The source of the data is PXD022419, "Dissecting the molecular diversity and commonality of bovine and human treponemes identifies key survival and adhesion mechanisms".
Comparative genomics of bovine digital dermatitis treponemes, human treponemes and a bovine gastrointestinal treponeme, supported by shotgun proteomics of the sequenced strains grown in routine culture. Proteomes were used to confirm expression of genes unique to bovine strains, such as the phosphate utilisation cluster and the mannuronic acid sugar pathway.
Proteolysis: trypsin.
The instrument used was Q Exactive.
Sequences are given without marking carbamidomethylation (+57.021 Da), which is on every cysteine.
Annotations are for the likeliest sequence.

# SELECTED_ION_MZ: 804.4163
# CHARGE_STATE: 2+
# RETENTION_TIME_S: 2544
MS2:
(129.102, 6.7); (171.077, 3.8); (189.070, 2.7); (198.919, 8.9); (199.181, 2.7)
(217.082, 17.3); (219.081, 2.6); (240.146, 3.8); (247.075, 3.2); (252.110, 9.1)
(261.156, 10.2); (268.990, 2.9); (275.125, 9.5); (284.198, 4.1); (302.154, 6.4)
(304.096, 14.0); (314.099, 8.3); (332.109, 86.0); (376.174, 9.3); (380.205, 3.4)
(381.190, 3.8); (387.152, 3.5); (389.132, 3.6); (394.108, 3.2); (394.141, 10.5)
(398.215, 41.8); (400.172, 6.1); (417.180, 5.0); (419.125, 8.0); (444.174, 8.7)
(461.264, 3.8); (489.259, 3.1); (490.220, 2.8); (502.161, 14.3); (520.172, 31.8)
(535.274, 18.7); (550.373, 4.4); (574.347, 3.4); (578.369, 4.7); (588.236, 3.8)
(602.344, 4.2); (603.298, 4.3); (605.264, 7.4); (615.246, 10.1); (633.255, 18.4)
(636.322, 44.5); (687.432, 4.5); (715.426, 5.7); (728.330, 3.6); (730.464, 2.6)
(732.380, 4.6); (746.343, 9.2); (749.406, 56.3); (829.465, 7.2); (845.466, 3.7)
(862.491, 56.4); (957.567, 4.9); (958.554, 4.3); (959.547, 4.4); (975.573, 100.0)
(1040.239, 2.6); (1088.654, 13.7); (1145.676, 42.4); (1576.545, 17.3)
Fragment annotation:
975.573,y8
332.109,b3
862.491,y7
749.406,y6
636.322,y5
1145.676,y10
398.215,y3
520.172,b5
535.274,y4
633.255,b6
217.082,b2
502.161,b5-H2O
304.096,DMG internal
1088.654,y9
261.156,y2
615.246,b6-H2O
275.125,HH internal
376.174,THH internal
746.343,b7
252.110,HN internal
314.099,b3-H2O
419.125,DDMG internal
605.264,a6
129.102,y1-H2O
302.154,MGI internal
417.180,DMGI internal
957.567,y8-H2O
732.380,y6-NH3
958.554,y8-NH3
284.198,GIL internal
381.190,y3-NH3
845.466,y7-NH3
728.330,b7-H2O
380.205,y3-H2O
247.075,DM internal
489.259,ITHH internal
189.070,MG internal
219.081,DM-CO internal
Likeliest peptide: TDDMGILIITHHNK, 99%
Calculated monoisotopic mass: 1606.8137 Da
Backbone bonds with an ion: 11 of 13
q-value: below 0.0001
Observed mass: 1606.818 Da
Order not fixed by the main ion series: T1-D2, N13-K14